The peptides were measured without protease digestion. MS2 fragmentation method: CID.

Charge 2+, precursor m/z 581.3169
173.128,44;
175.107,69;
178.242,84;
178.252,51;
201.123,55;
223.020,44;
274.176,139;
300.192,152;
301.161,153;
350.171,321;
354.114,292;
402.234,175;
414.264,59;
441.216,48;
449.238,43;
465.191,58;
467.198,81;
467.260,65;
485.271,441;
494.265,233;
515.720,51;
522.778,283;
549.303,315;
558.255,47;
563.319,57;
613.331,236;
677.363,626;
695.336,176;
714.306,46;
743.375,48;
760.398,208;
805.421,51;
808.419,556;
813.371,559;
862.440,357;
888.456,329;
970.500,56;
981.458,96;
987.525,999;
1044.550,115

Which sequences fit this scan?
- SLVGQQFGAVGV [99%]

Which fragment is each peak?
* 987.53 = b10
* 677.36 = y7
* 485.27 = b5
* 862.44 = y9
* 888.46 = b9
* 549.30 = y6
* 613.33 = b6
* 760.40 = b7
* 402.23 = y5
* 300.19 = b3
* 274.18 = y3
* 1044.55 = b11
* 175.11 = y2
* 467.26 = b5-H2O
* 970.50 = b10-NH3
* 201.12 = b2
* 805.42 = y8
* 743.38 = b7-NH3
* 173.13 = a2

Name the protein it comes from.
Protein LSM14 homolog A (LSM14A, Q8ND56), residues 127 to 138.